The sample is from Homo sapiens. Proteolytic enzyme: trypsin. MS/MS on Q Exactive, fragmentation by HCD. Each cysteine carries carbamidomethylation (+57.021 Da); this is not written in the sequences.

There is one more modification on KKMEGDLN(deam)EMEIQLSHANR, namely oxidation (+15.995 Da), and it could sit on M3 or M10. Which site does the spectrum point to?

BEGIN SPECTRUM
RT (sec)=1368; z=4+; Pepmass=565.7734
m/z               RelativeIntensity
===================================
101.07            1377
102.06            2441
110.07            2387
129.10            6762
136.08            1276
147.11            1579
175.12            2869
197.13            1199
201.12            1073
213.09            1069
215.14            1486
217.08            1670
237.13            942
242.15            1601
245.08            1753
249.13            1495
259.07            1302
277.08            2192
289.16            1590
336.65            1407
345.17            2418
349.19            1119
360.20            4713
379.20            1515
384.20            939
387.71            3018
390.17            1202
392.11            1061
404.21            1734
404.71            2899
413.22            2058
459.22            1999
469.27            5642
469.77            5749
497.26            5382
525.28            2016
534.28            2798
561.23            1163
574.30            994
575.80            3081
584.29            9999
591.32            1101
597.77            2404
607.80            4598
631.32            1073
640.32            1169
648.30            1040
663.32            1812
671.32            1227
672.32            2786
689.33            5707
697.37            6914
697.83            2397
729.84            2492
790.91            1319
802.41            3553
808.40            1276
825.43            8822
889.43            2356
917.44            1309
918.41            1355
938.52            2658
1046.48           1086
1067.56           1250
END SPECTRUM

Checked against y10(2+) at 607.80, b6 at 689.33 and b7 at 802.41: M10 fits, no fit for M3. The peptide is KKMEGDLN(deam)EM(ox)EIQLSHANR; the site is M10.

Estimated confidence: secure, 99%
Fragment matches:
| m/z | ion |
|---|---|
| 584.29 | y5 |
| 825.43 | y7 |
| 697.37 | y6 |
| 129.10 | b2(2+) |
| 469.77 | y8(2+) |
| 689.33 | b6 |
| 497.26 | y4 |
| 360.20 | y3 |
| 607.80 | y10(2+) |
| 802.41 | b7 |
| 575.80 | y10-CH4SO(2+) |
| 404.71 | y7-NH3(2+) |
| 175.12 | y1 |
| 534.28 | y9(2+) |
| 672.32 | y11(2+) |
| 938.52 | y8 |
| 729.84 | y12(2+) |
| 102.06 | immonium E |
| 345.17 | b6(2+) |
| 697.83 | y12-CH4SO(2+) |
| 110.07 | immonium H |
| 277.08 | int EM(ox) |
| 413.22 | y7(2+) |
| 525.28 | y9-H2O(2+) |
| 459.22 | b8(2+) |
| 663.32 | y11-H2O(2+) |
| 245.08 | int N(deam)E |
| 404.21 | y7-H2O(2+) |
| 217.08 | int N(deam)E-CO |
| 242.15 | int IQ |
| 289.16 | y2 |
| 249.13 | y4(2+) |
| 336.65 | b6-NH3(2+) |
| 101.07 | immonium Q |
| 917.44 | b8 |
| 259.07 | int EM(ox)-H2O |
| 808.40 | y7-NH3 |
| 1067.56 | y9 |
| 671.32 | b6-H2O |
| 390.17 | int M(ox)EI |
| 640.32 | y11-CH4SO(2+) |
| 349.19 | y6(2+) |
| 1046.48 | b9 |
| 201.12 | int LS |
| 392.11 | int N(deam)EM(ox) |
| 574.30 | b5 |